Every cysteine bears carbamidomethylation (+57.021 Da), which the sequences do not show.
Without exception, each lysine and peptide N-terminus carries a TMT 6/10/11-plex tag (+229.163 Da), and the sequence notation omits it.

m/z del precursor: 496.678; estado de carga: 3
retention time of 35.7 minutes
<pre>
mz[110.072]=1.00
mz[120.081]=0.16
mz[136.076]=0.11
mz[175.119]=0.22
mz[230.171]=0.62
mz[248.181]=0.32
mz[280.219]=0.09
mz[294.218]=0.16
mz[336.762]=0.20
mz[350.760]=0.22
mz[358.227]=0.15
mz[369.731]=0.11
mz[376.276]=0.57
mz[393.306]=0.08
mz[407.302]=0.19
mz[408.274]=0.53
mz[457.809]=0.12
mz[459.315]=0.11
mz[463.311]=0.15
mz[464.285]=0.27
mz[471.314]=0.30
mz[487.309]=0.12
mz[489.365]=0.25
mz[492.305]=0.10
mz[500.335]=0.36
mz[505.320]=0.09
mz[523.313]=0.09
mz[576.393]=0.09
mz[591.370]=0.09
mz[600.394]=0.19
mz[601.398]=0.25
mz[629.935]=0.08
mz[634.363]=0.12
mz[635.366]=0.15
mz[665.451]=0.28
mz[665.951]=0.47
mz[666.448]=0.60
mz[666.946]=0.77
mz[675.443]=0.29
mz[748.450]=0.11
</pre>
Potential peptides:
- KIIADIK (weak, 50%)
- KLIADLK (weak, 50%)
Leucine and isoleucine cannot be told apart here.
Labelled peaks under the best match:
230.17 → cleaved tag
294.22 → b1(2+)
350.76 → b2(2+)
376.28 → y1
407.30 → b3(2+)
489.37 → y2
500.34 → b5(2+)

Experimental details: This sample is of Rattus norvegicus origin. Recorded for this sample: material: adenohypophysis; multiplexed conditions: negative control and GnRH (gonadorelin) treated. The proteins underwent trypsin digestion. Acquired on Q Exactive HF with HCD.